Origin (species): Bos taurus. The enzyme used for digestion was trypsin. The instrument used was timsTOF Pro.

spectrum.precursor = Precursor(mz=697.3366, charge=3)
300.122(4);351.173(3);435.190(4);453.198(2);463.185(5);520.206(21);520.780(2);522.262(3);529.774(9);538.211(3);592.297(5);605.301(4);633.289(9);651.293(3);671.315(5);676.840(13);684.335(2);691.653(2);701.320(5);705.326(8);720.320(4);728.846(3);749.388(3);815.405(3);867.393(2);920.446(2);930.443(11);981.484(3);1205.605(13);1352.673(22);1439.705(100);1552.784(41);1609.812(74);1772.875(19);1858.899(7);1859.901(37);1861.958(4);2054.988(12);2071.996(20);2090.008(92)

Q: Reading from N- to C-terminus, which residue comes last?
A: R, arginine.

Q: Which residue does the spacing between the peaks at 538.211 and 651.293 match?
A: The residue mass of leucine or isoleucine (L/I) is 113.084, which matches the gap of 113.082.

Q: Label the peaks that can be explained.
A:
| m/z | ion |
|---|---|
| 300.122 | b3-H2O |
| 463.185 | b4-H2O |
| 520.206 | b5-H2O |
| 529.774 | y9++ |
| 538.211 | b5 |
| 633.289 | b6-H2O |
| 651.293 | b6 |
| 676.840 | y11++ |
| 684.335 | b12-H2O++ |
| 691.653 | precursor-NH3+++ |
| 705.326 | y6 |
| 720.320 | b7-H2O |
| 867.393 | b8-H2O |
| 930.443 | y8 |
| 1205.605 | y10 |
| 1352.673 | y11 |
| 1439.705 | y12 |
| 1552.784 | y13 |
| 1609.812 | y14 |
| 1772.875 | y15 |
| 1859.901 | y16 |
| 2090.008 | precursor |

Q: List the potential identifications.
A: ETSYGLSFFKPQPGNFDR, 99%

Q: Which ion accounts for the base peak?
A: m/z 1439.705 represents y12, namely the last 12 residues (SFFKPQPGNFDR), charge 1+.

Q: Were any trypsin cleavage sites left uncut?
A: None were missed.